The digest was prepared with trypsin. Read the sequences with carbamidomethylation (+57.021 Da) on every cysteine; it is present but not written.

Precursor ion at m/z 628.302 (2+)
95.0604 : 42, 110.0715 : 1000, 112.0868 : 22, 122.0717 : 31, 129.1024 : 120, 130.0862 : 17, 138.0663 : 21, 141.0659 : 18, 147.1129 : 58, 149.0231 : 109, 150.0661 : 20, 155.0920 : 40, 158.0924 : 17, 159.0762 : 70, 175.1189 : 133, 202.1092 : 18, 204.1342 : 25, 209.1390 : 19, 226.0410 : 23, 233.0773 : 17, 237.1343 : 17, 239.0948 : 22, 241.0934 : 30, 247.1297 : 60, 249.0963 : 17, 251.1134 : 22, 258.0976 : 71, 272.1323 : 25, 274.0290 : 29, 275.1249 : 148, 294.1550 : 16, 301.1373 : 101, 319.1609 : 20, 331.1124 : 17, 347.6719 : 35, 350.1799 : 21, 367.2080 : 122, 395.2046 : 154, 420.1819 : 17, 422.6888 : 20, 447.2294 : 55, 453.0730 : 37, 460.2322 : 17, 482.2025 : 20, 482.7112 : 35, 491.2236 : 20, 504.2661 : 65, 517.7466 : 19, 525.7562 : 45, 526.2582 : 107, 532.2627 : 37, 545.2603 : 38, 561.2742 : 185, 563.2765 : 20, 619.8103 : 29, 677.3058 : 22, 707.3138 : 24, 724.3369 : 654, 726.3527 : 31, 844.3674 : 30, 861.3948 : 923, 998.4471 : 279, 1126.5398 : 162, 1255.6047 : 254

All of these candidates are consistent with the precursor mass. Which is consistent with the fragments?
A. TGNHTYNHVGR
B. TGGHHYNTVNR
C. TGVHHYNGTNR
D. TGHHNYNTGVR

Answer C: TGVHHYNGTNR. b and y ions that find a matching peak: 2 for A, 2 for B, 9 for C and 2 for D.

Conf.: very high, 99%
Marked peaks:
110.0715  imm. H
112.0868  imm. R-NH3
141.0659  b2-H2O
158.0924  y1-NH3
159.0762  b2
175.1189  y1
209.1390  internal VH-CO
237.1343  internal VH
247.1297  internal HH-CO
272.1323  y2-NH3
275.1249  internal HH
294.1550  internal GVH
367.2080  a4
395.2046  b4
422.6888  y7-NH3++
447.2294  y4
504.2661  a5
532.2627  b5
561.2742  y5
707.3138  y6-NH3
724.3369  y6
844.3674  y7-NH3
861.3948  y7
998.4471  y8